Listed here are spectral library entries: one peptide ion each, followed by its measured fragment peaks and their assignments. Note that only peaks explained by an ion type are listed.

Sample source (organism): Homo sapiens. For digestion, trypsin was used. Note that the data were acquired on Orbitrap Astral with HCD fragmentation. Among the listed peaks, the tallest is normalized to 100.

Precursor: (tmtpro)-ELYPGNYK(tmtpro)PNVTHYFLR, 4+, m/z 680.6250
110.071,31(H immonium) 136.075,100(Y immonium) 155.081,11(internal PG) 175.119,12(y_1) 212.102,20(internal PN)
239.113,5(internal TH) 269.124,18(internal PGN) 301.127,4(internal HY) 305.214,37(whole tag) 311.170,8(internal PNV)
368.201,6(y_5 2+) 406.262,6(a_1) 418.721,5(y_6 2+) 432.185,7(internal YPGN) 434.258,59(b_1)
435.268,11(y_3) 519.346,11(a_2) 547.340,87(b_2) 573.802,14(y_9 2+) 596.372,8(internal YK(tmtpro))
598.331,15(y_4) 682.408,15(a_3) 710.404,92(b_3) 735.392,19(y_5) 767.434,6(internal GNYK(tmtpro))
787.444,13(b_8 2+) 789.953,15(y_10 2+) 836.444,18(y_6) 864.483,12(b_5) 935.507,7(y_7)
997.036,5(y_14-NH3 2+) 1005.546,12(y_14 2+) 1049.553,6(y_8) 1146.608,72(y_9) 1855.990,4(y_12)
Match confidence: near certain, 99%

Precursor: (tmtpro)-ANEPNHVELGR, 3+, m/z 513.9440
110.071,100(H immonium) 112.086,15(R-NH3 immonium) 158.092,22(y_1-NH3) 175.118,90(y_1) 305.213,21(whole tag)
345.223,26(y_3) 355.699,36(y_6 2+) 376.251,50(b_1) 452.733,15(y_8-NH3 2+) 461.246,18(y_8 2+)
474.266,97(y_4) 475.733,15(b_6-NH3 2+) 490.294,50(b_2) 508.271,37(parent-NH3 3+) 573.332,69(y_5)
591.340,21(a_3) 598.307,16(b_8 2+) 619.335,87(b_3) 710.396,32(y_6) 824.440,20(y_7)
830.436,49(b_5) 904.466,16(y_8-NH3) 921.488,42(y_8)
Match confidence: near certain, 99%

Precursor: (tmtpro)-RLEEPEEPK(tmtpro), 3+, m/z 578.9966
227.103,11(internal EP) 274.692,8(y_2 2+) 287.704,7(b_2 2+) 305.213,11(whole tag) 352.223,25(b_3 2+)
356.144,8(internal EEP) 416.745,28(b_4 2+) 451.318,25(y_1) 529.792,28(b_6 2+) 548.371,100(y_2)
594.314,35(b_7 2+) 659.407,8(y_3-H2O) 686.416,15(b_3-NH3) 703.441,5(b_3) 815.460,23(b_4-NH3)
832.483,33(b_4) 903.506,24(y_5) 1030.590,9(a_6) 1041.548,8(b_6-NH3) 1058.581,20(b_6)
1187.619,38(b_7)
Match confidence: near certain, 98%